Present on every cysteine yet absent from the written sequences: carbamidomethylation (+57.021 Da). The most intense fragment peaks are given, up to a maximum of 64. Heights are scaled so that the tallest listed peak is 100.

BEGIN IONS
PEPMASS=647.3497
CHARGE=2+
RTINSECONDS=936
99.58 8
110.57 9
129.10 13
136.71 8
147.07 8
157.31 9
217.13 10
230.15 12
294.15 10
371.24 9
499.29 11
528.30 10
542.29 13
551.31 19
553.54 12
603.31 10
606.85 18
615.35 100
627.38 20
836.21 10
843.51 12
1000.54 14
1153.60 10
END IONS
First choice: RTLQKPFEM(+15.99)K
Reliability: fairly high
Also possible: n/a
Theoretical neutral mass: 1292.6911 Da
Precursor error: -4.8 ppm
Explained intensity: 56%
Bonds covered: 4 of 9
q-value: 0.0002
From protein: Signal transduction response regulator, receiver domain (NITMOv2_0172, A0A0K2G7M4)
Taxon: Nitrospira moscoviensis
Measured neutral mass: 1292.685 Da
Order taken from the database: R1-L3, P6-E8, M9-K10
Explained peaks:
y2	294.15
b3	371.24
b4	499.29
b5	627.38
b8	1000.54
y1-H2O	129.10
y2-CH4SO	230.15
y5-CH4SO	603.31
p-CH4SO++	615.35

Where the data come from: The biological source of the sample is Nitrospira moscoviensis. Experimental condition: run type: fraction series; strain: M-1; genome: NZ_CP011801.1; material: cells; medium: NOB mineral salts medium with nitrite; setting: membrane bioreactor, steady state; extract: soluble protein fraction, high pH reversed-phase fractionated; fraction: high pH fraction 5. The enzyme used for digestion was trypsin. The mass spectrometer used for acquisition was Q Exactive.